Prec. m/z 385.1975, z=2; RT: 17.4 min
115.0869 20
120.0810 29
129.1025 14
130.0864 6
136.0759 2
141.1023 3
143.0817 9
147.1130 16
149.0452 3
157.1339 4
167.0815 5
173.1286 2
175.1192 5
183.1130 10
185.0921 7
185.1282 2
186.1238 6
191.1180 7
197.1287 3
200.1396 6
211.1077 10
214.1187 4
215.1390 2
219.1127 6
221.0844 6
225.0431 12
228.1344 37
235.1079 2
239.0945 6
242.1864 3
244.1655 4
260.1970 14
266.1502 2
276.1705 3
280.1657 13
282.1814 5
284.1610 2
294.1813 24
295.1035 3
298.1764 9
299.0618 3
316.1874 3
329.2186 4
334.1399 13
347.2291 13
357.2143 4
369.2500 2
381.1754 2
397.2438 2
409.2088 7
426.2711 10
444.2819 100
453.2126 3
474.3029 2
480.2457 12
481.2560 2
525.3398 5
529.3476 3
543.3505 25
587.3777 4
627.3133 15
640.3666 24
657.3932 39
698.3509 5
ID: AAFADFK
Confidence: firm, 99%
Modifications: none; Intensity explained: 28%; Cleavages seen: 6 of 6; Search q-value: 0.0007; Protein match: Outer membrane protein assembly factor BamD (bamD, Q9KU21); Neutral mass: 768.380 Da; Stretches of unproven order: none
Assignments: [(115.0869, "a2"), (120.0810, "imm(F)"), (129.1025, "y1-H2O"), (130.0864, "y1-NH3"), (143.0817, "b2"), (147.1130, "y1"), (276.1705, "y2-H2O"), (294.1813, "y2"), (334.1399, "internal-FAD"), (409.2088, "y3"), (480.2457, "y4"), (627.3133, "y5"), (698.3509, "y6")]
Further peaks fit a co-eluting peptide: INVPSLK (2+), giving b2 228.1344, y2 260.1970, y3 347.2291, y4 444.2819, y5 543.3505, y6 657.3932

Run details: Sample: Vibrio cholerae O1 biovar El Tor str. N16961. Proteolysis: trypsin. For these measurements the instrument was Orbitrap Fusion Lumos.